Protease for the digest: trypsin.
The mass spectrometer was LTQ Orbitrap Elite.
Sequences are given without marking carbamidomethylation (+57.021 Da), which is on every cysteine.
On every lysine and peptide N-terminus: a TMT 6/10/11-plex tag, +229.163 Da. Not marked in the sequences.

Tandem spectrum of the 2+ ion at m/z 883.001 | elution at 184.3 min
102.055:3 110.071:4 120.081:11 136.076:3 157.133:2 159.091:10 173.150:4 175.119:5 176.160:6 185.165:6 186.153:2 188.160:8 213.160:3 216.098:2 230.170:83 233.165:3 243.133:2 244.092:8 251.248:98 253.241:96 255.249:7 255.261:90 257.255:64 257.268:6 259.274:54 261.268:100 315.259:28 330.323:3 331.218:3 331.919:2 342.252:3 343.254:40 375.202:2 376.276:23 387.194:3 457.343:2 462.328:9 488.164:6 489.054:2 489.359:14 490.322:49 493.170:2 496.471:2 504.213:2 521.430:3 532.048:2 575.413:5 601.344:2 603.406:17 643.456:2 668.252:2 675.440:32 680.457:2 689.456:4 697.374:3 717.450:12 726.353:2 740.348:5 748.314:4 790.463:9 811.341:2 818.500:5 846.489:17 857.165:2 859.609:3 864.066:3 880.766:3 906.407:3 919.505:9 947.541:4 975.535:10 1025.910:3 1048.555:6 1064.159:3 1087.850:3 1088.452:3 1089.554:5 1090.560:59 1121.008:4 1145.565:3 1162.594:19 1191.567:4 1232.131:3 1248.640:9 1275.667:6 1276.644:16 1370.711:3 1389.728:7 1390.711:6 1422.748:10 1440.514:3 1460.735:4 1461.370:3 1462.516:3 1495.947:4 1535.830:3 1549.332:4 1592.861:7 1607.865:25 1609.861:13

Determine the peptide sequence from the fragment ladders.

The uncharged mass of the precursor at m/z 883.001 (2+) is 1763.987 Da.

y ladder, read from the C-terminal end, beginning with water plus a proton (19.018):
y1 376.276: +357.258 = K(+229.16)
y2 489.359: +113.083 = L/I
y3 675.440: +186.081 = W
y4 790.463: +115.023 = D
y5 919.505: +129.042 = E
y6 1048.555: +129.050 = E
y7 1162.594: +114.039 = N
y8 1275.667: +113.073 = L/I
y9 1422.748: +147.081 = F
What is left from the last y ion to MH+: 342.25 = L/I with the terminal +229.16

The b-ion series, read from the N-terminus, with a start of 1.007 (one proton):
b1 343.254: +342.247 = L/I with the terminal +229.16
b2 490.322: +147.068 = F
b3 603.406: +113.084 = L/I
b4 717.450: +114.044 = N
b5 846.489: +129.039 = E
b6 975.535: +129.046 = E
b7 1090.560: +115.025 = D
b8 1276.644: +186.084 = W
b9 1389.728: +113.084 = L/I
The whole peptide (MH+ - H2O) lies 357.26 above the last b ion, matching K(+229.16)

matched_peptide = LFINEEDWIK; calculated_mass = 1763.986 Da. Caveat: nothing in these steps tells L from I.

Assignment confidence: high, 99%
Fragment assignments: 102.055 immonium E, 120.081 immonium F, 159.091 immonium W, 230.170 whole tag, 315.259 a1, 343.254 b1, 375.202 int(FIN), 376.276 y1, 462.328 a2, 488.164 int(NEED), 489.359 y2, 490.322 b2, 575.413 a3, 603.406 b3, 675.440 y3, 689.456 a4, 717.450 b4, 790.463 y4, 818.500 a5, 846.489 b5, 919.505 y5, 947.541 a6, 975.535 b6, 1048.555 y6, 1090.560 b7, 1145.565 y7-NH3, 1162.594 y7, 1248.640 a8, 1275.667 y8, 1276.644 b8, 1389.728 b9, 1422.748 y9